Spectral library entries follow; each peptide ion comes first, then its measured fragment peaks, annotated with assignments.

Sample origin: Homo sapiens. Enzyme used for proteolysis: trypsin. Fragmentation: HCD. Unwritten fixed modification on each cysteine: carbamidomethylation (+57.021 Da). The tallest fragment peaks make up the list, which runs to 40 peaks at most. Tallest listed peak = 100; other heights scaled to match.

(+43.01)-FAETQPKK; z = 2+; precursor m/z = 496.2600
110.072, 8
120.081, 100 "imm F"
129.103, 46 "y1-H2O"
130.087, 26 "y1-NH3"
136.076, 19
147.113, 40 "y1"
163.087, 83 "a1"
169.134, 8
171.113, 8
180.102, 37
187.108, 7
191.082, 54 "b1"
191.118, 32
197.129, 13
199.108, 12
201.087, 8 "internal-AE"
217.099, 9
219.113, 25
226.155, 45 "internal-PK"
230.114, 7 "internal-TQ"
258.145, 10
261.127, 11
262.119, 20 "b2"
276.156, 10
293.114, 12
372.261, 68 "y3"
404.197, 26
439.220, 16
440.150, 10
483.294, 9 "y4-NH3"
601.368, 40 "y5"
602.283, 13
665.307, 12
712.402, 14 "y6-H2O"
730.410, 58 "y6"
731.322, 19
794.352, 13
801.448, 77 "y7"
814.363, 27
878.361, 29
Reliability: good

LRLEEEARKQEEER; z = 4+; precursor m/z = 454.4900
110.072, 10
129.103, 22
130.087, 12
136.077, 24
147.114, 10
175.120, 14 "y1"
215.140, 10
239.091, 43
239.164, 16
253.167, 20 "b2-NH3"
270.194, 18 "b2"
292.675, 20
304.164, 29 "y2"
328.685, 11
349.187, 49 "y8^3"
383.280, 11 "b3"
386.199, 12
392.201, 13 "y9^3"
433.207, 16 "y3"
445.488, 16
445.734, 21
445.980, 15
449.991, 51 "prec-H2O^4"
450.239, 100 "prec-NH3^4"
450.486, 35 "prec-NH3^4 M+1"
508.281, 10
512.324, 42 "b4"
514.768, 13 "y8-NH3^2"
523.277, 52 "y8^2"
562.257, 14 "y4"
563.326, 13 "b9^2"
567.959, 16 "y13^3"
578.795, 12 "y9-H2O^2"
584.345, 35
587.800, 43 "y9^2"
613.363, 11
641.362, 22 "b5"
643.318, 12 "y10-H2O^2"
652.321, 28 "y10^2"
770.412, 17 "b6"
Reliability: good

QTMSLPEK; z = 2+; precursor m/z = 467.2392
101.071, 20 "a1"
102.055, 15 "imm E"
104.053, 51 "imm M"
110.072, 31
120.081, 19
127.087, 10
129.102, 100 "y1-H2O"
130.086, 40 "y1-NH3"
136.076, 15
140.070, 15
143.118, 9
145.097, 15
147.113, 64 "y1"
157.134, 9
173.092, 15
175.119, 34
185.092, 14
187.143, 14
197.128, 19
199.107, 11 "internal-PE-CO"
201.068, 10
201.123, 17 "internal-SL"
212.102, 11 "b2-H2O"
215.138, 12
227.102, 23 "internal-PE"
276.153, 12 "y2"
333.193, 10
355.693, 11
373.207, 90 "y3"
413.149, 12
444.223, 10
458.232, 43 "prec-H2O^2"
486.294, 13 "y4"
525.250, 11
543.259, 18 "b5-H2O"
560.318, 10
573.325, 30 "y5"
603.323, 20
632.301, 9
704.364, 18 "y6"
Reliability: firm

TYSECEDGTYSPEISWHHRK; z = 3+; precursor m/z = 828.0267
110.071, 6 "imm H"
133.043, 7 "imm C(cam)"
136.075, 17 "imm Y"
217.081, 7 "internal-SE"
237.122, 100 "a2"
250.204, 6
265.117, 26 "b2"
278.112, 7
303.211, 5 "y2"
352.148, 7 "b3"
440.271, 11 "y3"
529.274, 7
551.312, 7
577.329, 7 "y4"
579.217, 12
595.311, 9 "y9^2"
638.826, 8 "y10^2"
720.859, 7
788.419, 7
788.746, 15
790.389, 5 "y13-H2O^2"
794.759, 8
795.415, 7
799.395, 20 "y13^2"
850.439, 9 "y6"
856.906, 15 "y14^2"
857.407, 18 "y14^2 M+1"
912.930, 5
921.427, 12 "y15^2"
921.925, 17 "y15^2 M+1"
1001.444, 20 "y16^2"
1065.970, 8 "y17^2"
1100.472, 6 "y18-H2O^2"
1109.480, 38 "y18^2"
1149.516, 6
1189.614, 15 "y9"
1221.588, 6
1262.591, 8
1276.659, 6 "y10"
1277.666, 6 "y10 M+1"
Reliability: firm

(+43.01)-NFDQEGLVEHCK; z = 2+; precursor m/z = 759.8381
110.072, 39 "imm H"
115.051, 29
120.081, 49 "imm F"
129.103, 40 "y1-H2O"
130.087, 11 "y1-NH3"
136.076, 56
147.113, 34 "y1"
158.056, 83 "b1"
171.149, 13
175.119, 46
215.139, 13
234.123, 28
244.093, 15 "internal-DQ"
258.110, 12 "internal-QE"
260.104, 14
262.118, 15
286.141, 12
307.143, 57 "y2"
403.125, 42 "b3-NH3"
420.150, 17 "b3"
444.204, 81 "y3"
446.227, 14
486.239, 14 "y8^2"
503.195, 11
573.247, 46 "y4"
587.368, 29
672.312, 50 "y5"
716.414, 80
742.396, 46
785.400, 13 "y6"
838.344, 12
842.424, 100 "y7"
876.409, 17
933.428, 12
935.421, 40
971.467, 47 "y8"
1082.492, 15 "y9-NH3"
1083.520, 11
1214.551, 39 "y10"
1217.663, 25
Reliability: firm